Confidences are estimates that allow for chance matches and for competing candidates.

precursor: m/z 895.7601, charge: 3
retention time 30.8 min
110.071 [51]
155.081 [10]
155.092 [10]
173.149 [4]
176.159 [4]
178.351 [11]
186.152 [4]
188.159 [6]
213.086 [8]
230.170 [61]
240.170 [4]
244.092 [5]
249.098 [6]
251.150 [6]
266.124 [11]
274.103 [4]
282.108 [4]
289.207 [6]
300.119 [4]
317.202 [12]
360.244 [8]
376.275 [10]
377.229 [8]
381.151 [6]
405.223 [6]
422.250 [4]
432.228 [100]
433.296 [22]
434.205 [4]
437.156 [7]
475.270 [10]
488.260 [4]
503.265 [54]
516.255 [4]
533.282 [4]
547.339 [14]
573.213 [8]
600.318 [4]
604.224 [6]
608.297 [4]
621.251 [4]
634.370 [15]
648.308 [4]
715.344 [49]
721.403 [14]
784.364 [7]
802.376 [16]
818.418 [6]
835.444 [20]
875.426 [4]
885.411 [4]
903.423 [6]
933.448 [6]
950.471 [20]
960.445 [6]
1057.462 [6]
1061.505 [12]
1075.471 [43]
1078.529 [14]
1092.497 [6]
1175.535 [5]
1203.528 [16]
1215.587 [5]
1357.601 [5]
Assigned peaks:
| m/z | ion |
|---|---|
| 376.28 | y1 +K[TMT6plex] |
| 433.30 | y2 +G |
| 547.34 | y3 +N |
| 634.37 | y4 +S |
| 721.40 | y5 +S |
| 835.44 | y6 +N |
| 950.47 | y7 +D |
| 1078.53 | y8 +Q |
| 1215.59 | y9 +H |
| 608.30 | y9++ |
| 317.20 | b1 +[TMT6plex]-S |
| 432.23 | b2 +D |
| 503.27 | b3 +A |
| 600.32 | b4 +P |
| 715.34 | b5 +D |
| 802.38 | b6 +S |
| 903.42 | b7 +T |
| 960.45 | b8 +G |
| 1075.47 | b9 +D |
| 1203.53 | b10 +Q |
| 1357.60 | b12 +PG |
| 818.42 | y6-NH3 |
| 933.45 | y7-NH3 |
| 1061.51 | y8-NH3 |
| 784.36 | b6-H2O |
| 885.41 | b7-H2O |
| 1057.46 | b9-H2O |
| 289.21 | a1 |
| 475.27 | a3 |
| 875.43 | a7 |
| 1175.54 | a10 |
| 155.08 | int PG |
| 213.09 | int PD |
| 244.09 | int DQ |
| 251.15 | int LH |
| 266.12 | int HQ |
| 274.10 | int TGD |
| 282.11 | int PDS-H2O |
| 300.12 | int PDS |
| 381.15 | int HQD |
| 405.22 | int PGLH |
| 533.28 | int PGLHQ |
| 573.21 | int PDSTGD |
| 648.31 | int PGLHQD |
| 110.07 | imm. H |
| 230.17 | cleaved tag |
What it could be: {"[TMT6plex]-SDAPDSTGDQPGLHQDNSSNGK[TMT6plex]": "99%"}
Calculated monoisotopic mass: 2684.2680 Da
Error: -3.5 ppm
Bonds covered: 20 of 21
Source protein: Transcription intermediary factor 1-alpha (TRIM24, O15164)
Organism: Homo sapiens
Neutral mass: 2684.258 Da

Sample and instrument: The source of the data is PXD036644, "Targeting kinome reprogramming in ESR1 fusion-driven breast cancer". The study's record names Homo sapiens and Mus musculus. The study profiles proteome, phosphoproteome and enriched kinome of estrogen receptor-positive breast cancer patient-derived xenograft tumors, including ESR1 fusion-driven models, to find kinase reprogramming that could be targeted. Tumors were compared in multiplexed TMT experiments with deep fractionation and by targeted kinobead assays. Experimental condition: material: patient-derived xenograft tumor; clinical group: ER-positive breast cancer; fraction: 05. Proteins were subjected to digestion with trypsin. Mass spectrometer: LTQ Orbitrap. Fragmentation method: HCD.